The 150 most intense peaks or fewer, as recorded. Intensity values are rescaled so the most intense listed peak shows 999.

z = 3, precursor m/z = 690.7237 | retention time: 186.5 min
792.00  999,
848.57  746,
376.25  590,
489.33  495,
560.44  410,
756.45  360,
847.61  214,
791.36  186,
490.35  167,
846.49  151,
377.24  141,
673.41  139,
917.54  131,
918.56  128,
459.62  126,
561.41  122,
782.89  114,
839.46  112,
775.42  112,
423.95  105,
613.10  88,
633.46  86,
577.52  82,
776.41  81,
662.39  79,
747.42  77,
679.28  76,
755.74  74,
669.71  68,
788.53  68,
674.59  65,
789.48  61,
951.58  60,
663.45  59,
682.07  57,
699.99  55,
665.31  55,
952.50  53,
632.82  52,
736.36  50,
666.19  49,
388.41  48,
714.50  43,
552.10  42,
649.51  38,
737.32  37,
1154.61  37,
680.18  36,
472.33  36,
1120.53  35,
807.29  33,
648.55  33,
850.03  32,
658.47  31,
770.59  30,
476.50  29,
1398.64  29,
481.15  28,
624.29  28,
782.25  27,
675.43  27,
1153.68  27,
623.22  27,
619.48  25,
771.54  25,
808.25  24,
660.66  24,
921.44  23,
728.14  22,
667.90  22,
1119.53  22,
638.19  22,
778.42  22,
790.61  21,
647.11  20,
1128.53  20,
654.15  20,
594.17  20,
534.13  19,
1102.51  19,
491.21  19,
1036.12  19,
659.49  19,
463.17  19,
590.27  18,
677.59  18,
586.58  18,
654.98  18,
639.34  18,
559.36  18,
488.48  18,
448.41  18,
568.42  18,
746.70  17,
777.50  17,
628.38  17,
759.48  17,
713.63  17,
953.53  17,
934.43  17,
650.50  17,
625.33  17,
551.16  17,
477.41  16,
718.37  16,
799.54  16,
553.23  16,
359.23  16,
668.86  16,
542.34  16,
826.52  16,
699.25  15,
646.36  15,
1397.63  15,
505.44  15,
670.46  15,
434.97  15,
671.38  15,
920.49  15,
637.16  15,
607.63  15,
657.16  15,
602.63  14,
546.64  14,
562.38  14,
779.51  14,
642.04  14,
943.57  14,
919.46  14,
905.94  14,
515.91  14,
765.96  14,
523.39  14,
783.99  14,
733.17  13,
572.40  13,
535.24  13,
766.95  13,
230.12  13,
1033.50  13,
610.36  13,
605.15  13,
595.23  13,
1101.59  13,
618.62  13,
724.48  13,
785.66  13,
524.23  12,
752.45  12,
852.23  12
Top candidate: [TMT6plex]-ADFVLAAN[Deamidated]SYDLAIK[TMT6plex], strong, 95%
Mods: a TMT 6/10/11-plex tag on the N-terminus, deamidation on N8 and a TMT 6/10/11-plex tag on K15
Molecular formula: C90[13C]8H154N18[15N]2O28
Calculated mass: 2069.1451 Da
Error: +2.0 ppm
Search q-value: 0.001
Residues whose order the peaks leave open: A1-V4, N8-S9, L12-A13
Assignments:
| m/z | ion |
|---|---|
| 376.25 | y1 |
| 489.33 | y2 |
| 560.44 | y3 or b9++ |
| 791.36 | b13++ |
| 490.35 | y2 isotope |
| 846.49 | b6 |
| 377.24 | y1 isotope |
| 673.41 | y4 |
| 917.54 | b7 |
| 459.62 | b7++ |
| 782.89 | b13-H2O++ or b13-NH3++ |
| 775.42 | b5 |
| 423.95 | b6++ |
| 613.10 | y9++ |
| 577.52 | y8++ |
| 662.39 | b4 |
| 788.53 | y5 |
| 674.59 | y4 isotope |
| 951.58 | y6 |
| 632.82 | b10-H2O++ |
| 472.33 | y2-NH3 |
| 648.55 | y10++ |
| 1153.68 | y8 |
| 1119.53 | b9 |

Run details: The origin of the sample is Homo sapiens. Enzyme used for proteolysis: trypsin. Measured on Orbitrap Fusion Lumos (CID). Fragments were measured at unit resolution, so match them within 0.5 m/z.